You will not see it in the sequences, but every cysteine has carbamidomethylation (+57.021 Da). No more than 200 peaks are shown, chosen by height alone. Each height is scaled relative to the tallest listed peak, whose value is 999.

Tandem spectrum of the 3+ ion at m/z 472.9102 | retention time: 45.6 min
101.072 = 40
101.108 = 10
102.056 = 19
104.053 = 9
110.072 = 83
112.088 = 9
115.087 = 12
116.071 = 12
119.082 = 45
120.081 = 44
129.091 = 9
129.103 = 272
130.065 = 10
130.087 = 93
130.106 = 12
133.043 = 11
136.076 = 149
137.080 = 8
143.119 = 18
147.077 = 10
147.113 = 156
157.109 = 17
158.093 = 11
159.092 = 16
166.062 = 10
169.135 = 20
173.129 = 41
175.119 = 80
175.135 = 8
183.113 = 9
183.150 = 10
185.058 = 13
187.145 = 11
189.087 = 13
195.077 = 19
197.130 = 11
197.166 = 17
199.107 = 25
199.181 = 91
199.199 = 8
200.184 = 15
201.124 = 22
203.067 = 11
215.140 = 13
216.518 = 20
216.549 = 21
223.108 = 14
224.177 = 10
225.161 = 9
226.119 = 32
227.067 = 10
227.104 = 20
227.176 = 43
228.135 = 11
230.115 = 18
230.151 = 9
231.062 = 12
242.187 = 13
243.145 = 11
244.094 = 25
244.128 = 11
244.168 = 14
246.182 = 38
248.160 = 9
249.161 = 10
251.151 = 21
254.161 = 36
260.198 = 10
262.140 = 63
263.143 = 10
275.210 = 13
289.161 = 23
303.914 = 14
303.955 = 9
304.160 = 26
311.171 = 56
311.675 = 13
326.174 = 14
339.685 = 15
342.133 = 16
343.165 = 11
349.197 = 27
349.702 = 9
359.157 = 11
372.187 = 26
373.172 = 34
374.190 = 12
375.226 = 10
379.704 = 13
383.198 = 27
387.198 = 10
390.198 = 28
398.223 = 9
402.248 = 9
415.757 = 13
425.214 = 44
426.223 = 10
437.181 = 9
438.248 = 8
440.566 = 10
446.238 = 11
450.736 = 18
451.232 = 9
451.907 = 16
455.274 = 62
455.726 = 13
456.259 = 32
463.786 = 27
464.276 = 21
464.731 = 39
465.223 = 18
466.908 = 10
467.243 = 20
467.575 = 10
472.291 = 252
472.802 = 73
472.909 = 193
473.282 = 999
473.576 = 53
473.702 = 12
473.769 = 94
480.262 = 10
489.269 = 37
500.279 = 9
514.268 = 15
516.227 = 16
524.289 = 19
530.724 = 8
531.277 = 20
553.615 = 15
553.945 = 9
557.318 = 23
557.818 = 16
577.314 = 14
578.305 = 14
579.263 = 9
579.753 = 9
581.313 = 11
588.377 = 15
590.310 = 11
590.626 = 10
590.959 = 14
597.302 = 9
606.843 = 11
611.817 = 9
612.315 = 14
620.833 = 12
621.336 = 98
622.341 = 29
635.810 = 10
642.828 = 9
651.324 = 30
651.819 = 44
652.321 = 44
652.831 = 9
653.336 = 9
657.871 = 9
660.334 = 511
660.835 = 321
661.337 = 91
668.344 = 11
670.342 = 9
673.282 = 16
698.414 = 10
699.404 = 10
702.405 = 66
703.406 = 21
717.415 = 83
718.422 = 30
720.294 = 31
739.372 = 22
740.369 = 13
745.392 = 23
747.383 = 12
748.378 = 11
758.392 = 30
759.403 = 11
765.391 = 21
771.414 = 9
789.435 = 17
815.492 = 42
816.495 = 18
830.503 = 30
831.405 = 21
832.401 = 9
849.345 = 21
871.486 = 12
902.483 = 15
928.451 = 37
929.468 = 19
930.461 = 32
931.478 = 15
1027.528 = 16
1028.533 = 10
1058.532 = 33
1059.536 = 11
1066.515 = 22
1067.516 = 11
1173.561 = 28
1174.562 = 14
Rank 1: PPRPETSYVQDK
Reliability: near certain
Not ruled out: none
Mods: none
Molecular formula: C62H97N17O21
Calculated mass: 1415.7045 Da
Mass error: +3.0 ppm
Explained intensity: 38%
Bonds covered: 10 of 11
Protein match: Calcium-activated chloride channel regulator 1 (Clca1, Q9D7Z6)
Residues: 712-723
Neutral mass: 1415.709 Da
Order not fixed by the main ion series: P4-E5
Interpreted peaks: Q immonium at 101.07, K immonium at 101.11, E immonium at 102.06, R-NH3 immonium at 112.09, y1-H2O at 129.10, y1-NH3 at 130.09, y1-H2O isotope at 130.11, Y immonium at 136.08, Y immonium isotope at 137.08, y1 at 147.11, y2-H2O at 244.13, y2 at 262.14, y2 isotope at 263.14, b5++ at 289.16, b6++ at 339.69, VQD internal at 343.17, y3-H2O at 372.19, y3-NH3 at 373.17, b7-H2O++ at 374.19, b7++ at 383.20, y3 at 390.20, b8-H2O++ at 455.73, b8++ at 464.73, p-H2O+++ at 466.91, p-NH3+++ at 467.24, p-NH3+++ isotope at 467.58, p+++ at 472.91, PRPE internal at 480.26, y4 at 489.27, b9++ at 514.27, b5 at 577.31, b10++ at 578.31, y10++ at 611.82, b11++ at 635.81, y11-H2O++ at 651.32, y11-NH3++ at 651.82, y11-NH3++ isotope at 652.32, y11++ at 660.33, y11++ isotope at 660.84, y11++ 2nd isotope at 661.34, PRPETS internal at 668.34, y6 at 739.37, y6 isotope at 740.37, b7-H2O at 747.38, b7-NH3 at 748.38, b7 at 765.39, b8 at 928.45, b9 at 1027.53, b9 isotope at 1028.53, y9 at 1066.52, y9 isotope at 1067.52

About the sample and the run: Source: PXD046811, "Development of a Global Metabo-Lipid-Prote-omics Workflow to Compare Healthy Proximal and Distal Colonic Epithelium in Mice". Taxon: Mus musculus. Sample details: genotype: wild type; health: healthy. The proteins underwent trypsin digestion. MS instrument: Q Exactive HF-X | fragmentation: HCD.